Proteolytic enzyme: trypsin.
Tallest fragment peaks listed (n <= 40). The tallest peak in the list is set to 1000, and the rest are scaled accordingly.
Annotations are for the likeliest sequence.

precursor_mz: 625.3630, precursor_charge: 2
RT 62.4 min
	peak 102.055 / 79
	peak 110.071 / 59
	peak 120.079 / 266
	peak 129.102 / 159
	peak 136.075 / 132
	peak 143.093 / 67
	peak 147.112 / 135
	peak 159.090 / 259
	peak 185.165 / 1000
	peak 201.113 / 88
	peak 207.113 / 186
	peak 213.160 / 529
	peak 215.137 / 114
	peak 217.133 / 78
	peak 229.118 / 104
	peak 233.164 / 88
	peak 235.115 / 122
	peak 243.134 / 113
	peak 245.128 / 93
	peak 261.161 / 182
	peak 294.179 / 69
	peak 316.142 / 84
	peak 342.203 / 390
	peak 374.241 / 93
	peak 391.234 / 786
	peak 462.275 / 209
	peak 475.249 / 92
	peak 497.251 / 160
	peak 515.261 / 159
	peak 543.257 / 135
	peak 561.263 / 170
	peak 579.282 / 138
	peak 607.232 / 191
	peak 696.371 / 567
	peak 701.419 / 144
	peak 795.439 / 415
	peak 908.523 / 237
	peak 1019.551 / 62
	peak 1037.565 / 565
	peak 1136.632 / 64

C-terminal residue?
K, lysine.

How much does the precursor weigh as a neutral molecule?
1248.711 Da [(m/z − 1.00728) × 2].

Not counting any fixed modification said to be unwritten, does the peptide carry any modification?
No modifications to list.

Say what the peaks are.
y1 (147.112), y2 (294.179), y3 (391.234), y4 (462.275), y6 (696.371), y7 (795.439), y8 (908.523), y9 (1037.565), y10 (1136.632), b2 (213.160), b3 (342.203), y1-H2O (129.102), y9-H2O (1019.551), a2 (185.165), int. EL-CO (215.137), int. PF-CO (217.133), int. VE (229.118), int. EL (243.134), int. PF (245.128), imm. E (102.055), imm. F (120.079)

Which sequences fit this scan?
LVELVSFAPFK (firm)

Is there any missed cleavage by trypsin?
Missed sites: 0.

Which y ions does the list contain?
y1, y2, y3, y4, y6, y7, y8, y9 and y10.